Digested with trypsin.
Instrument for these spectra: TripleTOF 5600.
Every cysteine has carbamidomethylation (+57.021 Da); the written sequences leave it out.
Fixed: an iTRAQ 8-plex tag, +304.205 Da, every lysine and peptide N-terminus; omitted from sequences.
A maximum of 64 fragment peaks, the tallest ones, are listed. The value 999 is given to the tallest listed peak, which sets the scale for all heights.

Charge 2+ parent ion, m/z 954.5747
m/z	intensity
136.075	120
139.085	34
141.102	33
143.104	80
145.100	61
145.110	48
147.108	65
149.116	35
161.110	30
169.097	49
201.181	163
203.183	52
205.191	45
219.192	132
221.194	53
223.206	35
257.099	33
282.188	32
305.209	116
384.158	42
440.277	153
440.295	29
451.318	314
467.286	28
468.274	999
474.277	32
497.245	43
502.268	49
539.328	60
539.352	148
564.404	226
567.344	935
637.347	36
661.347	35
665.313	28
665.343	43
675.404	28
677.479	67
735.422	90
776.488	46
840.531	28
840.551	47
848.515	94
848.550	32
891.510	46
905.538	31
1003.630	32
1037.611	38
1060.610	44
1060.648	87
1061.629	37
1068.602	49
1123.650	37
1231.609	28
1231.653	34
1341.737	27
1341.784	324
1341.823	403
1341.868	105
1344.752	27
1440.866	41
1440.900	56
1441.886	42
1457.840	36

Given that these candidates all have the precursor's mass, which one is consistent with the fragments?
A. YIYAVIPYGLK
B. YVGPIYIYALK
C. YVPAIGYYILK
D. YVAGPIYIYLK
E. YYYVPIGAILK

C
Series b and y, matched ions: 6 for A, 8 for B, 17 for C, 12 for D and 8 for E.

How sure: almost certain, 99%
Annotated peaks: 136.075 -> immonium Y | 141.102 -> int. PA-28 | 169.097 -> int. PA | 384.158 -> int. GYY | 440.277 -> a1 | 451.318 -> y1 | 468.274 -> b1 | 502.268 -> int. PAIGY | 539.352 -> a2 | 564.404 -> y2 | 567.344 -> b2 | 677.479 -> y3 | 735.422 -> b4 | 840.551 -> y4 | 848.515 -> b5 | 905.538 -> b6 | 1003.630 -> y5 | 1060.648 -> y6 | 1068.602 -> b7 | 1231.653 -> b8 | 1341.823 -> y9 | 1344.752 -> b9 | 1440.866 -> y10 | 1457.840 -> b10